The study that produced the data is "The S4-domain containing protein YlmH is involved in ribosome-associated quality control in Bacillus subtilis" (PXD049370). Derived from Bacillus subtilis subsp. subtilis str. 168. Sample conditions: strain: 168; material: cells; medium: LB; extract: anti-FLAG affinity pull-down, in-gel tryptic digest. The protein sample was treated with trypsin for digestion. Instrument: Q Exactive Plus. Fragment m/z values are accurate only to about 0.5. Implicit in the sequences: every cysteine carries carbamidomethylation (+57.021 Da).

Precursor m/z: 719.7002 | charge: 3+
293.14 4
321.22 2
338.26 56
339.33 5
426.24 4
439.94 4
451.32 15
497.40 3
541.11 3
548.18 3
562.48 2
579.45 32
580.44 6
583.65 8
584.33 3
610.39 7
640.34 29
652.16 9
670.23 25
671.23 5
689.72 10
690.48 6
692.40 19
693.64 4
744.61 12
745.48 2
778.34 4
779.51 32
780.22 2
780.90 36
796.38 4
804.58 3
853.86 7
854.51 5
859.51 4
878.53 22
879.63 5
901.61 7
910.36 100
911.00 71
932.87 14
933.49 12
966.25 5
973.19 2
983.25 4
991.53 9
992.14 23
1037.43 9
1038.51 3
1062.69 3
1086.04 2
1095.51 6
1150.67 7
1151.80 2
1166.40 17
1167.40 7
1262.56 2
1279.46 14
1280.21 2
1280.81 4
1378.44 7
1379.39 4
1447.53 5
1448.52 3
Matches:
- YEFTEPQAEAIVSLQLYR	0.99
Mods: none
Formula: C99H149N23O31
Calculated mass: 2156.0790 Da
Matched intensity: 74%
Bond coverage: 14 of 17
Protein's organism: Bacillus subtilis
Identified fragments: 338.26 is y2 | 451.32 is y3 | 579.45 is y4 | 692.40 is y5 | 779.51 is y6 | 878.53 is y7 | 991.53 is y8 | 1062.69 is y9 | 744.61 is y13++ | 859.51 is y15++ | 932.87 is y16++ | 293.14 is b2 | 541.11 is b4 | 670.23 is b5 | 966.25 is b8 | 1095.51 is b9 | 548.18 is b9++ | 1166.40 is b10 | 583.65 is b10++ | 1279.46 is b11 | 640.34 is b11++ | 689.72 is b12++ | 853.86 is b15++ | 910.36 is b16++ | 992.14 is b17++ | 321.22 is y2-NH3 | 652.16 is b5-H2O | 780.90 is b14-H2O++ | 901.61 is b16-H2O++ | 580.44 is y4 13C | 671.23 is b5 13C | 879.63 is y7 13C | 1167.40 is b10 13C